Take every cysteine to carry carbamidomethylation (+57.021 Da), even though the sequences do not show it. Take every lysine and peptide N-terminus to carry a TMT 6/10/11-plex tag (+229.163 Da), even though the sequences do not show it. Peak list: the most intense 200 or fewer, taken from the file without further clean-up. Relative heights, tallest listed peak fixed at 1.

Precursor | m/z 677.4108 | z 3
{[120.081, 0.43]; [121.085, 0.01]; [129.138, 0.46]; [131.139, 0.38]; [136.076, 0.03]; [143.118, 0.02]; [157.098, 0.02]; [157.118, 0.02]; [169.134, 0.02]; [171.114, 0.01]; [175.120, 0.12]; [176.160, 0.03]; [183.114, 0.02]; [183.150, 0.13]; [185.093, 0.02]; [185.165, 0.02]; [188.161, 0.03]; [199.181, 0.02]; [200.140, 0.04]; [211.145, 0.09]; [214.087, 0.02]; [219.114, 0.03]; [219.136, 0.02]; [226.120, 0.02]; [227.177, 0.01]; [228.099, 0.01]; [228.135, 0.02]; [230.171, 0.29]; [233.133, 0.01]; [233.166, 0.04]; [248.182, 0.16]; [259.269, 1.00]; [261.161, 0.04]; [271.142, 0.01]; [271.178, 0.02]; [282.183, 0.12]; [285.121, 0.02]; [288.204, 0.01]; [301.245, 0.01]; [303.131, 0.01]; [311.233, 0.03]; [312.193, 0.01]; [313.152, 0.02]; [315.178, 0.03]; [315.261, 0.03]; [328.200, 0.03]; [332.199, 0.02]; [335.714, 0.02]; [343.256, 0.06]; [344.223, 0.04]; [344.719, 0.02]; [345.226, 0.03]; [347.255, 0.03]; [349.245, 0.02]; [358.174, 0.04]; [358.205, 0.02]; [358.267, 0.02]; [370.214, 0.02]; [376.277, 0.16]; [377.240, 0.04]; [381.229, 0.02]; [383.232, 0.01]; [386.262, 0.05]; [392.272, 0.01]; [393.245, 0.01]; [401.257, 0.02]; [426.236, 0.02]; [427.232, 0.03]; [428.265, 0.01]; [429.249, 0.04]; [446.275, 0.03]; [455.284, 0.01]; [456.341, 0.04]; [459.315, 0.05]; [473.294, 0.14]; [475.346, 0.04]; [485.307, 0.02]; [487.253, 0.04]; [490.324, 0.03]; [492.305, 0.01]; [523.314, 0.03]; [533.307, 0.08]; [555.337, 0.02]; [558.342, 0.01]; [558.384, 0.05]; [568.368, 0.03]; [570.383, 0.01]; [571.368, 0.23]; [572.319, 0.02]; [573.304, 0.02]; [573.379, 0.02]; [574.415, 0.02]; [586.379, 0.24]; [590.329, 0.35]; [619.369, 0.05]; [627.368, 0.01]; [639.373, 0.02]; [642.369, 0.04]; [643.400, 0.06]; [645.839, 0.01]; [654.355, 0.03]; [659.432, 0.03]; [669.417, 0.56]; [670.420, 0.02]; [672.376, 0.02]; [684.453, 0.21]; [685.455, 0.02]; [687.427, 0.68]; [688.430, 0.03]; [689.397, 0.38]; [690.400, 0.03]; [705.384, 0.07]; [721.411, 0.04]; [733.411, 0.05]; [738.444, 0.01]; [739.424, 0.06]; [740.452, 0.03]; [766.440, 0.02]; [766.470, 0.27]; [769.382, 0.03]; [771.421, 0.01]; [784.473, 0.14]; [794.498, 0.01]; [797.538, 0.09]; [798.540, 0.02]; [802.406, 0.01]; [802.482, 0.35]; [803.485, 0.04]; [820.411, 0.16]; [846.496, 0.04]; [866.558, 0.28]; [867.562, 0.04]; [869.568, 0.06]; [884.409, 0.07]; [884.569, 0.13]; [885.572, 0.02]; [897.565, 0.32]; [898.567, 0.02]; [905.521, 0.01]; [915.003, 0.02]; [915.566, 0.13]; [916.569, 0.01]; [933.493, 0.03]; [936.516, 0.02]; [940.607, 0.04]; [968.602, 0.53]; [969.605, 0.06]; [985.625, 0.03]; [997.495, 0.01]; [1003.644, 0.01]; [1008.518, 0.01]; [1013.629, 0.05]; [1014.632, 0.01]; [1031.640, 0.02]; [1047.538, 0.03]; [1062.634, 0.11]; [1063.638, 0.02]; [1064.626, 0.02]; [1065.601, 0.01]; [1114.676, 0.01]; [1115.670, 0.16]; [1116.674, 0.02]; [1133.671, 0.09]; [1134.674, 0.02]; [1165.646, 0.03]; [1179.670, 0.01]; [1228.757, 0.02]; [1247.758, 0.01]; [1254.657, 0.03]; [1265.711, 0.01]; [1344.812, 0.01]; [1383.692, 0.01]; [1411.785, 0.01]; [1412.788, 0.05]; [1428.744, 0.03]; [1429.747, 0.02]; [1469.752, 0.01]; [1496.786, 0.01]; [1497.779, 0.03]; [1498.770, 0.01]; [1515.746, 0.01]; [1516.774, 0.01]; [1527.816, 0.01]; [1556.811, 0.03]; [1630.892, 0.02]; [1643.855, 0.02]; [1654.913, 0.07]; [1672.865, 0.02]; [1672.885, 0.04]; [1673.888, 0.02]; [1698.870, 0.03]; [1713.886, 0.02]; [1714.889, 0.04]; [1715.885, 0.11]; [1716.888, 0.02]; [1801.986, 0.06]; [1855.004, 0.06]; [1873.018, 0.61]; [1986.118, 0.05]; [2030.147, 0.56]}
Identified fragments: y_1 +R (175.120); y_2 +I (288.204); y_4 +TG (446.275); y_5 +S (533.307); y_6 +G (590.329); y_7 +V (689.397); y_8 +I (802.482); y_9 +L (915.566); y_10 +F (1062.634); y_11 +A (1133.671); b_2 +GV (386.262); b_3 +S (473.294); b_4 +I (586.379); b_5 +T (687.427); b_6 +P (784.473); b_7 +I (897.565); b_8 +A (968.602); b_9 +F (1115.670); b_10 +L (1228.757); y_2-17 (271.178); y_3-17 (328.200); y_4-18 (428.265); y_4-17 (429.249); y_6-18 (572.319); y_6-17 (573.304); y_7-17 (672.376); b_3-18 (455.284); b_4-18 (568.368); b_5-18 (669.417); b_6-18 (766.470); a_2 (358.267); a_4 (558.384); a_5 (659.432); a_7 (869.568); a_8 (940.607); GI-28 internal (143.118); VG internal (157.098); GI internal (171.114); PI-28 internal (183.150); LI-28 internal (199.181); PI internal (211.145); AF internal (219.114); LI internal (227.177); FL-28 internal (233.166); FL internal (261.161); PIA internal (282.183); GSTG internal (303.131); ITP internal (312.193); IAF internal (332.199); TPIA internal (383.232); Imm-F (120.081); cleaved tag (230.171); reporter (129.138); reporter (131.139); Imm-F M+1 (121.085); b_5-18 M+1 (670.420); b_5 M+1 (688.430); y_7 M+1 (690.400); y_8 M+1 (803.485); b_7 M+1 (898.567); y_9 M+1 (916.569); b_8 M+1 (969.605); y_10 M+1 (1063.638); b_9 M+1 (1116.674); y_11 M+1 (1134.674)
Hits:
1. GVSITPIAFLIVGSTGIR: 99%
Monoisotopic mass: 2029.2139 Da
Error: -1.6 ppm
Backbone bonds with an ion: 15 of 17
Termini: one end was not made by the enzyme

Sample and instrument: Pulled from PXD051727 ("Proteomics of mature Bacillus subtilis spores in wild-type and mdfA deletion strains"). The sample was taken from Bacillus subtilis PY79. Sample conditions: strain: PY79; material: mature spores; extract: high pH reversed-phase peptide fraction; fraction: 8. Enzymatic digestion was performed using trypsin. Source instrument: Orbitrap Fusion.